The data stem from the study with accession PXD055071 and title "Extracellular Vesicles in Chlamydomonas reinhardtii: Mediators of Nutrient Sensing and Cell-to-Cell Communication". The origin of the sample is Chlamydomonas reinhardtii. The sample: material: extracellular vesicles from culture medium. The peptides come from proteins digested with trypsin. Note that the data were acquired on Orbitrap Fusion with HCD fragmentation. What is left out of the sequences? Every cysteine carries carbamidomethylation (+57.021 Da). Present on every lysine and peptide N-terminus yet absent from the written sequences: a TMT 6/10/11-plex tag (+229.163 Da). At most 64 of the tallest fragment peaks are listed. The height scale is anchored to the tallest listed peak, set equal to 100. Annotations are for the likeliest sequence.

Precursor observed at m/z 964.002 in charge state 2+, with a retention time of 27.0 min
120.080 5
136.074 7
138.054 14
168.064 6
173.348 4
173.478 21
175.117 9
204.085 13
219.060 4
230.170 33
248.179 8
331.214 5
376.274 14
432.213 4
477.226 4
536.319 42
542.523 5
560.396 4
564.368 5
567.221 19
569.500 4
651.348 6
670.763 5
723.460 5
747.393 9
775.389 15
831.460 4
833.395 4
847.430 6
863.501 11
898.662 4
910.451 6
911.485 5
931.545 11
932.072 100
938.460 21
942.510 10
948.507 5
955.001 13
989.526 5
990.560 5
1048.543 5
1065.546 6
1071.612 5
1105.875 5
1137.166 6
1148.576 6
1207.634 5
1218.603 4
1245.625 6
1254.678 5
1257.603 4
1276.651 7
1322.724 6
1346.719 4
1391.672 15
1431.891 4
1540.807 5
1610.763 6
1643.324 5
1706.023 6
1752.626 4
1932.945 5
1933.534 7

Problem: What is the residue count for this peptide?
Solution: 14 residues in total.

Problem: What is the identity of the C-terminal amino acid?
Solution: R = arginine.

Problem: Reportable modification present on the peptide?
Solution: Yes; deamidation on N10.

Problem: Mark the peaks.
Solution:
m/z 120.080: F immonium
m/z 136.074: Y immonium
m/z 175.117: y1
m/z 230.170: tag ion
m/z 477.226: b2
m/z 536.319: y4
m/z 651.348: y5
m/z 747.393: a5
m/z 775.389: b5
m/z 938.460: b6
m/z 955.001: precursor-H2O^2
m/z 989.526: y8
m/z 1148.576: b8
m/z 1276.651: b9
m/z 1322.724: y11
m/z 1391.672: b10
m/z 1610.763: y13

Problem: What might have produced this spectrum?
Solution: SCQGIYPLQN(deam)TFIR (very strong)

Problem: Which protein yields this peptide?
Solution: Small ribosomal subunit protein eS1 (CHLREDRAFT_168484, A8HS48), residues 200 to 213.

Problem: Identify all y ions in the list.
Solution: y1, y4, y5, y8, y11 and y13.